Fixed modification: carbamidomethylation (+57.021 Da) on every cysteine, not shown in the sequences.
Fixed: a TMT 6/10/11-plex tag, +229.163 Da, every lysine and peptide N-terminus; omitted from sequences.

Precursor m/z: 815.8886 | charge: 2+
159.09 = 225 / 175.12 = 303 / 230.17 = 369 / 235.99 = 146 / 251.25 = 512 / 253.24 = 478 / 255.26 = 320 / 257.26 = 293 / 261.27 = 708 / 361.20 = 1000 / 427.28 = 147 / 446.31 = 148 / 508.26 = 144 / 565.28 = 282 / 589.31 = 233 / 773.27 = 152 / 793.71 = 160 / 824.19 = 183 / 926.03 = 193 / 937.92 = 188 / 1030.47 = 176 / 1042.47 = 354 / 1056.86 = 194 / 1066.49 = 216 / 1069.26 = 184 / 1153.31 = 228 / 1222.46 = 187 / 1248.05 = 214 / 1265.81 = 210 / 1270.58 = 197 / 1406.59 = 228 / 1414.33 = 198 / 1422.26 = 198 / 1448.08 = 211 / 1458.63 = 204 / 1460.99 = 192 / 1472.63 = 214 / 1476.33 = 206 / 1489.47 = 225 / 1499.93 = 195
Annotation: y1 = 175.12; y2 = 361.20; y4 = 589.31; y8 = 1066.49; b3 = 565.28; b7 = 1042.47; b9 = 1270.58; Imm-W = 159.09; tag ion = 230.17
Leading candidate: YGDFTNDIDWR
Assignment confidence: 0.90
PTMs: only the fixed ones; Formula: C71[13C]4H104N17[15N]O23; Monoisotopic mass: 1629.7626 Da; Matched intensity: 31%; Bonds covered: 4 of 10; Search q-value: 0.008; Protein: VWFA domain-containing protein (MGAL_10B022924, A0A8B6HIP6); Position in protein: 308-318; Species: Mytilus galloprovincialis; Measured neutral mass: 1629.763 Da

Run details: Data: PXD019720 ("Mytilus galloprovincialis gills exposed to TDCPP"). Taxon: Mytilus galloprovincialis. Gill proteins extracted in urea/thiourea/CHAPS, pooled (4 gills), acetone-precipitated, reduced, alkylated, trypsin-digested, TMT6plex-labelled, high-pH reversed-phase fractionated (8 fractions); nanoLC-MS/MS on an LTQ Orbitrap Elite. Sample conditions: run type: fraction series; material: gills; mixed conditions: control, solvent control (acetone) and TDCPP 10 µg/L at 7 and 28 days; extract: high pH reversed-phase peptide fraction; fraction: fraction 3. Protease for the digest: trypsin. The instrument was LTQ Orbitrap Elite.